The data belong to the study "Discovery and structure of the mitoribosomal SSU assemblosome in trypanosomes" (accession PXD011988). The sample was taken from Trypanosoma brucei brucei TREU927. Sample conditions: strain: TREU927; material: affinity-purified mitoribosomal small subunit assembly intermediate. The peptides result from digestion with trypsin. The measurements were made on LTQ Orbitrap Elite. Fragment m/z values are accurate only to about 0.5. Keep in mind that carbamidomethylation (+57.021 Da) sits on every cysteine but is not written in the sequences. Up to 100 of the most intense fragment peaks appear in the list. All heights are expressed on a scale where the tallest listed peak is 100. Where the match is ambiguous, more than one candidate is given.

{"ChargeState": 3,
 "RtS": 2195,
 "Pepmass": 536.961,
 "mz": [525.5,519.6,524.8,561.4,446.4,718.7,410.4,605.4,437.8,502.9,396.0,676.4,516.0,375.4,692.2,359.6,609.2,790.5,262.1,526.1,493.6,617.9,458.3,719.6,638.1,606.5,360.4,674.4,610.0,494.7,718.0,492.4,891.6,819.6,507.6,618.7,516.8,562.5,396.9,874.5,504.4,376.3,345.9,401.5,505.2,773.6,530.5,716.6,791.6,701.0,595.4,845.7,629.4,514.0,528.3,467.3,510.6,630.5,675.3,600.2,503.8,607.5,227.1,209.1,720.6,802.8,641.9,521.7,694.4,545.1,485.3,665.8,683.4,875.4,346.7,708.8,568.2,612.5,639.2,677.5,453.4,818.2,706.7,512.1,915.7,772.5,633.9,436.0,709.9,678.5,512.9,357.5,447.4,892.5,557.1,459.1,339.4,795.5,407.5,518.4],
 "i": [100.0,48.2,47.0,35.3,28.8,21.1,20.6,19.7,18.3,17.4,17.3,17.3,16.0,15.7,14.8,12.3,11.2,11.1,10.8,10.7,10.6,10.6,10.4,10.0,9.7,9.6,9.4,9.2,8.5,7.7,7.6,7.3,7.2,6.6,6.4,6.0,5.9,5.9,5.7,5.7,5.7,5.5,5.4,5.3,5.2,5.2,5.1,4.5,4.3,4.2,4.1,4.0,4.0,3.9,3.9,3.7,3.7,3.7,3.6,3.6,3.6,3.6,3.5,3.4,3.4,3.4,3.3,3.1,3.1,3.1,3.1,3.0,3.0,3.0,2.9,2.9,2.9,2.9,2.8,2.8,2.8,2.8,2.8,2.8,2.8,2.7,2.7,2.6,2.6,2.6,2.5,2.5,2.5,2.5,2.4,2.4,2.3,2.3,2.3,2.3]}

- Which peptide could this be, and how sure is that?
  AHGLLLLTNDGELSR
Confidence: confident

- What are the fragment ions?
  b2 = 209.1; y2 = 262.1; y3 = 375.4; y3 iso1 = 376.3; y7^2 = 396.0; b8^2 = 410.4; y8^2 = 446.4; b9-H2O^2 = 458.3; b5 = 492.4; y9^2 = 502.9; y4 = 504.4; b10-H2O^2 = 516.0; b10^2 = 524.8; y5 = 561.4; y5 iso1 = 562.5; b6 = 605.4; b6 iso1 = 606.5; b12^2 = 617.9; b13^2 = 674.4; y6 = 676.4; y6 iso1 = 677.5; y13-H2O^2 = 692.2; b7 = 718.7; b7 iso1 = 719.6; y7 = 790.5; y7 iso1 = 791.6; b8 = 819.6; y8 = 891.6; y8 iso1 = 892.5

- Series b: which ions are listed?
  b2, b5, b6, b7, b8, b10, b12 and b13.

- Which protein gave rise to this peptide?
  tRNA pseudouridine synthase A, putative (Tb10.70.0780, Q38AZ7), residues 450 to 464.

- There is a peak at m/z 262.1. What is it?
  The ion at m/z 262.1 is y2, corresponding to the last 2 residues (SR), charge 1+.